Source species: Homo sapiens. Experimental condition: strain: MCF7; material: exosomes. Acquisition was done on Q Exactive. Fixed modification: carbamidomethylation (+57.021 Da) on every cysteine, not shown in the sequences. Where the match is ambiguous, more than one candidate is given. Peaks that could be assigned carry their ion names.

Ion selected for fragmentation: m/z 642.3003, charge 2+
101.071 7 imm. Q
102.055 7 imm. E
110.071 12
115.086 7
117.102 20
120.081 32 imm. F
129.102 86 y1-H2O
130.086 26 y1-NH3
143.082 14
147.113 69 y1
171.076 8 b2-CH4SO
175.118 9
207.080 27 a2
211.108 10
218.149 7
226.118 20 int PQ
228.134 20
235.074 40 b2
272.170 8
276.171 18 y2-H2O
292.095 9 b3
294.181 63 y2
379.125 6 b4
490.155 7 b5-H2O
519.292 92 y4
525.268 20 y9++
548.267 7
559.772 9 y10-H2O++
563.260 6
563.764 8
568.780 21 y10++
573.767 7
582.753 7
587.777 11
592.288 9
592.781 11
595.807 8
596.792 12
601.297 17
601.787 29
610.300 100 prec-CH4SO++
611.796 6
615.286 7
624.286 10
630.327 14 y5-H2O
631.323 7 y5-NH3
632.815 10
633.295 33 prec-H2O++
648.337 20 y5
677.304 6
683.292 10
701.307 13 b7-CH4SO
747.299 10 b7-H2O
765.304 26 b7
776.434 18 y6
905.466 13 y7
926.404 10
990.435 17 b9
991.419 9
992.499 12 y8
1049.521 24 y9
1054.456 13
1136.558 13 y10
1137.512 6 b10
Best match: M[Oxidation]SGSEKEPQFK 99%
Elemental formula: C54H86N14O20S; Calculated monoisotopic mass: 1282.5864 Da; Mass error: -0.2 ppm; Explained intensity: 74%; Bond coverage: 9 of 10; Order taken from the database: P8-Q9